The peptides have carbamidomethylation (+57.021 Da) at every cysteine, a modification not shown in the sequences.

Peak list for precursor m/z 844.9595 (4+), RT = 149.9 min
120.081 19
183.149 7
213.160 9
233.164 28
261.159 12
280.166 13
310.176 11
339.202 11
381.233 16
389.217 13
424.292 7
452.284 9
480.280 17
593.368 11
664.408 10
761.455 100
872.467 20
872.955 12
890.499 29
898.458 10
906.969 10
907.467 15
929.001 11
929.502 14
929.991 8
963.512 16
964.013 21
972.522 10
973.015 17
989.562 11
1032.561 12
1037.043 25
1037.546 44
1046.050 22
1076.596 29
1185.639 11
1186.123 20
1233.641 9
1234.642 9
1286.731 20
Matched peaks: y2 +YK (310.176), y4 +GI (480.280), y5 +L (593.368), y6 +A (664.408), y7 +P (761.455), y7++ (381.233), y8 +E (890.499), y9 +V (989.562), y10 +S (1076.596), y12 +PL (1286.731), b2 +IF (261.159), b3 +Q (389.217), b15++ (872.467), b16++ +L (929.001), b17++ +S (972.522), b18++ +F (1046.050), b10-H2O (1233.641), b10-NH3 (1234.642), b17-H2O++ (963.512), b17-NH3++ (964.013), b18-H2O++ (1037.043), b18-NH3++ (1037.546), b21-H2O++ (1185.639), b21-NH3++ (1186.123), a2 (233.164), PALG internal (339.202), PALGI internal (452.284), imm F (120.081), b16++ iso1 (929.502)
Rank 1: IFQWQNIHLAGGLHQLSFPLSVEPALGIYK
Estimated confidence: probable, 90%
Modified residues: none; Calculated monoisotopic mass: 3375.8132 Da; Error: -1.3 ppm; Intensity explained: 83%; Bond coverage: 14 of 29; Measured neutral mass: 3375.809 Da; Order taken from the database: I1-F2, W4-Q15, P19-L20, G27-I28, Y29-K30

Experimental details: The protein sample was treated with trypsin for digestion. Run on Orbitrap Fusion, fragmented with HCD.